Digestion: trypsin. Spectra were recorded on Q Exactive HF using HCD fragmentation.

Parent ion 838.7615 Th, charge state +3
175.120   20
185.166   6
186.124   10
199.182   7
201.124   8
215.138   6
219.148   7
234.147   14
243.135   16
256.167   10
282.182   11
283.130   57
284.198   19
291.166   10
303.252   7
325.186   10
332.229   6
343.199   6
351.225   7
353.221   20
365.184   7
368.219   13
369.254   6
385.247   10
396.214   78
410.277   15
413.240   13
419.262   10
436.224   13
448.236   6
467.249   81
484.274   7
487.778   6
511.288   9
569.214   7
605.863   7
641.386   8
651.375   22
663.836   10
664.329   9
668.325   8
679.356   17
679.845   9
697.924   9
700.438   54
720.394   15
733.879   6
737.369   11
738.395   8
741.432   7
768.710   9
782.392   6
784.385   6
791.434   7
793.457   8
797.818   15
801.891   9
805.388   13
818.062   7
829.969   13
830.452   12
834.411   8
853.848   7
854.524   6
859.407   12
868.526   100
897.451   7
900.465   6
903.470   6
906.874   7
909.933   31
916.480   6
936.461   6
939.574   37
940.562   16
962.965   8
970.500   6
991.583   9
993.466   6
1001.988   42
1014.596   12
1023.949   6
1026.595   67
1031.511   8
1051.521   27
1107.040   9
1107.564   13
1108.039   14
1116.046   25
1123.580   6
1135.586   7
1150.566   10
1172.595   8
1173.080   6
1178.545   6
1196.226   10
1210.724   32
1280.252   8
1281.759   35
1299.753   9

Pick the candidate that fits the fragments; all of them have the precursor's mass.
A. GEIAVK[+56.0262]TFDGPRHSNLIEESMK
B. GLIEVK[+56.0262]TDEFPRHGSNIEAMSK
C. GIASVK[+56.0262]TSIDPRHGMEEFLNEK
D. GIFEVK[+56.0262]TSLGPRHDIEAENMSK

The answer is GLIEVK[+56.0262]TDEFPRHGSNIEAMSK, option B. Matched b and y ion counts: 1 for A, 15 for B, 2 for C and 3 for D.

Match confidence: fairly confident
Peak annotations: 234.147 y_2, 365.184 y_3, 436.224 y_4, 936.461 y_9, 663.836 y_12++, 737.369 y_13++, 801.891 y_14++, 859.407 y_15++, 909.933 y_16++, 1001.988 y_17++, 1051.521 y_18++, 1116.046 y_19++, 1172.595 y_20++, 284.198 b_3, 413.240 b_4, 993.466 y_17-NH3++, 1107.040 y_19-H2O++, 448.236 b_8-NH3++, 1031.511 b_18-NH3++, 385.247 a_4